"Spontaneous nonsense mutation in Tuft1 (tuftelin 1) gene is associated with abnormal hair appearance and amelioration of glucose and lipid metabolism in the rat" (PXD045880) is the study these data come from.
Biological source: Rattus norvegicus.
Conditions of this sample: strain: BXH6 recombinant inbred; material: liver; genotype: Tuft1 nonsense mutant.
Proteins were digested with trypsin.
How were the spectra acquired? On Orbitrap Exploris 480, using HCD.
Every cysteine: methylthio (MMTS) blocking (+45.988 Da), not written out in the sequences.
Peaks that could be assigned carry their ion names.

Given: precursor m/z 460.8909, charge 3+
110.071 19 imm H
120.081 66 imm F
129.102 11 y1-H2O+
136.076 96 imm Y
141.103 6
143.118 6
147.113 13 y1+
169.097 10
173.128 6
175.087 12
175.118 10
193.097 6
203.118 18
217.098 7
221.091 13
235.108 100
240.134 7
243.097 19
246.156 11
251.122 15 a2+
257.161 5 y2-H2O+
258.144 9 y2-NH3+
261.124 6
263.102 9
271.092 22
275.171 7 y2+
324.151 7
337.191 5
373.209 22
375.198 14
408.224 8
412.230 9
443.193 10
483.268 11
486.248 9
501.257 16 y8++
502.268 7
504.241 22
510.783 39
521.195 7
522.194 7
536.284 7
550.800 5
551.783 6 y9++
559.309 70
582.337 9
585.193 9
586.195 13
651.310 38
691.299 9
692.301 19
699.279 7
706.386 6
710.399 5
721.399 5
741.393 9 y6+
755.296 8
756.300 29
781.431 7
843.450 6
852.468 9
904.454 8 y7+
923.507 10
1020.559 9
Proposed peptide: FMTPYIEHSQK (prob. 0.98)
Modifications: none
Formula: C63H93N15O18S
Precursor error: -2.5 ppm
Intensity explained: 28%
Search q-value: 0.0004
Residues whose order the peaks leave open: F1-M2, I6-S9